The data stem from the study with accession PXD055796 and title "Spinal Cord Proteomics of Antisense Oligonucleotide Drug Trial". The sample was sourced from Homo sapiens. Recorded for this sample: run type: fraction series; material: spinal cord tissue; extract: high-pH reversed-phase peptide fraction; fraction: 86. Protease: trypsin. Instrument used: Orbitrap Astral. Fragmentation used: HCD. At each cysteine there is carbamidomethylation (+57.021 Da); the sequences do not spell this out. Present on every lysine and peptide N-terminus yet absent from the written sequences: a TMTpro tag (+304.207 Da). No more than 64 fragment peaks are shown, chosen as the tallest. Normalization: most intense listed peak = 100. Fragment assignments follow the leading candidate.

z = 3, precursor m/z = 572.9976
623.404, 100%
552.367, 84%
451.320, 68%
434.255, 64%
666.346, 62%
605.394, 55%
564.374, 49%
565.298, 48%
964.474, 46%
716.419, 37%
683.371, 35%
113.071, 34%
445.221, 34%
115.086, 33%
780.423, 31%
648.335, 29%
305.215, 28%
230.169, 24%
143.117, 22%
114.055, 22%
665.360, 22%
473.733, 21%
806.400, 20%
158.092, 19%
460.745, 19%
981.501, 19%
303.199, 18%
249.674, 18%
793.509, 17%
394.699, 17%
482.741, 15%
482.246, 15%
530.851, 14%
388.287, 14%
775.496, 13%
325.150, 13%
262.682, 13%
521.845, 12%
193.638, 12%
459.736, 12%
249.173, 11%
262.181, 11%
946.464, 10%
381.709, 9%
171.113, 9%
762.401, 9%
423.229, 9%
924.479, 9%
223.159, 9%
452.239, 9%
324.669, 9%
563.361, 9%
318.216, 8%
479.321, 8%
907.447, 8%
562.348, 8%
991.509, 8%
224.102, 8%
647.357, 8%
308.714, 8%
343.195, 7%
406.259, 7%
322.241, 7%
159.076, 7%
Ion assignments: 143.117 int. GL-CO, 159.076 int. TG, 171.113 int. GL, 303.199 y3-H2O²⁺, 305.215 intact tag, 343.195 int. TGLA, 406.259 a1, 434.255 b1, 451.320 y1, 482.246 b6-H2O²⁺, 482.741 b6-NH3²⁺, 552.367 y2, 565.298 b2, 605.394 y3-H2O, 623.404 y3, 648.335 b3-H2O, 666.346 b3, 775.496 y5-H2O, 793.509 y5, 806.400 b4-NH3, 907.447 b5-NH3, 924.479 b5, 964.474 b6-NH3, 981.501 b6
Call: EMTR(cit)TGLATK
Confidence: 90%
Lower-ranked matches: -
Modifications: citrullination on R4 | Chemical formula: C61[13C]14H131N15[15N]4O23S | Error: -1.6 ppm | Matched intensity: 54% | Protein's organism: Homo sapiens | Observed mass: 1715.971 Da